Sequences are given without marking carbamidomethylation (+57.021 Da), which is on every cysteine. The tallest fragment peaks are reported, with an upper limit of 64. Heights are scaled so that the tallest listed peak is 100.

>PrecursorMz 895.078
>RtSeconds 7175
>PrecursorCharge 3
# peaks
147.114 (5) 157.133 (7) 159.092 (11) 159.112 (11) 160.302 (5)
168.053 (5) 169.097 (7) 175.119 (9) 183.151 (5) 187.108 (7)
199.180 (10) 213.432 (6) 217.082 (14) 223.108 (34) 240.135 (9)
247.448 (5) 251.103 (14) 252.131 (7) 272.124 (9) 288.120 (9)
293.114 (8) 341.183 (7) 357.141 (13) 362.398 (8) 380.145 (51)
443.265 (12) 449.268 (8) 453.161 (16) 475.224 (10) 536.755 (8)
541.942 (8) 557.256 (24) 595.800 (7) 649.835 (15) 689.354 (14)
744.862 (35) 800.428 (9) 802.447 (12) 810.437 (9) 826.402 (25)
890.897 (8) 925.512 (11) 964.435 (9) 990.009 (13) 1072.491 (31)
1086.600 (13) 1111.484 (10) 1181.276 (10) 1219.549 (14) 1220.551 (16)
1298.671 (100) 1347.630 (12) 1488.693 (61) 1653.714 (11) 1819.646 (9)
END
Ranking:
1. TDASWSIAAEYPTAFSSNNLHNMR (prob. 90%)
Mods: none
Molecular formula: C116H171N33O39S
Cleavages seen: 9 of 23
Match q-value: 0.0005
Order not shown by the fragments: T1-D2, S4-A9, P12-A14, S16-L20, H21-M23
Fragment ions:
159.09  imm(W)
175.12  y1
217.08  b2
272.12  internal AAE
288.12  b3
357.14  b4-H2O
536.76  y9^2+
557.26  y4
744.86  y13^2+
826.40  y14^2+
890.90  y15^2+
1072.49  y9
1219.55  y10
1220.55  y10 iso1
1488.69  y13

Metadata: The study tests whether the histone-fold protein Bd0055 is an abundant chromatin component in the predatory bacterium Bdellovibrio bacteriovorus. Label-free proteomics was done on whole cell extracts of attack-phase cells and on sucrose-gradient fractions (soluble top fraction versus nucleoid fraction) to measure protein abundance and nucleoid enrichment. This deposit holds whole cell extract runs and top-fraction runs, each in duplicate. Conditions of this sample: organism: Bdellovibrio bacteriovorus; material: cells; extract: whole cell extract; method: Q Exactive, HCD, 120 min gradient. Digestion of the proteins employed trypsin. Precursors were fragmented using HCD.